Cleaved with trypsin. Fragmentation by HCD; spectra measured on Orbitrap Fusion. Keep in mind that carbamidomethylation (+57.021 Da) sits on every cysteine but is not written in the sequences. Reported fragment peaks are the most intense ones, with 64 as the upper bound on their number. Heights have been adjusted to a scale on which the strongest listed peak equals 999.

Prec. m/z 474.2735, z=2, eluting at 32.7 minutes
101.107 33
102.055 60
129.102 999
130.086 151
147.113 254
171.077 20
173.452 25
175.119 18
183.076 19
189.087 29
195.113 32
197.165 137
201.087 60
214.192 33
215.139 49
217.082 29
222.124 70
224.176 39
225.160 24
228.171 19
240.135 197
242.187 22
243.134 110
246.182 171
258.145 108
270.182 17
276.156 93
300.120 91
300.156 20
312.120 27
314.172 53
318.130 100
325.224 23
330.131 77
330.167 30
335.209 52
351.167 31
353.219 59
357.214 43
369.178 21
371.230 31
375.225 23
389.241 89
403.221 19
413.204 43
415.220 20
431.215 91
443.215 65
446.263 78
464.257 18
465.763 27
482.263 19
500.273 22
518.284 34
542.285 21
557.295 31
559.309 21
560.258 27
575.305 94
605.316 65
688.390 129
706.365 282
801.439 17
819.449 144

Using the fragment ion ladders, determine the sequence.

Precursor: m/z 474.2735; charge: 2+; neutral mass: 946.532 Da.

y series read C-terminus first; origin at water plus a proton (19.018):
y1 147.113: +128.095 = K
y2 276.156: +129.043 = E
y3 389.241: +113.085 = L/I
y4 518.284: +129.043 = E
y5 605.316: +87.032 = S
y6 706.365: +101.049 = T
y7 819.449: +113.084 = L/I
The last y ion falls 128.09 short of MH+, which corresponds to K

b ions read from the N-terminal end; the starting point is a proton (1.007):
b2 242.187: +241.180 = a gap that could be K + L/I
b ion 559.309: +317.122 = a gap that could be M + W
b ion 801.439: +242.130 = a gap that could be E + L/I, or K + N
MH+ - H2O - last b ion: 128.09 = K

The assignment is KITSELEK, and calculation gives its mass as 946.534 Da. The steps do not tell L from I, so the letters chosen there are not shown by the ladders.

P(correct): 0.99
Peaks accounted for: a1 101.107; imm. E 102.055; y1-H2O 129.102; y1-NH3 130.086; y1 147.113; a2 214.192; b2-H2O 224.176; b2-NH3 225.160; b2 242.187; y2-H2O 258.145; y2 276.156; int. TSE-H2O 300.120; int. TSE 318.130; b3-H2O 325.224; int. SEL 330.167; y3-H2O 371.230; y3 389.241; int. ITSE 431.215; parent-NH3²⁺ 465.763; y4-H2O 500.273; y4 518.284; b5-NH3 542.285; b5 559.309; y5 605.316; y6 706.365; b7 801.439; y7 819.449
Probably mixed in: EKLEAEVK (2+), giving y2 246.182; y3 375.225; y4 446.263; y5 575.305; y6 688.390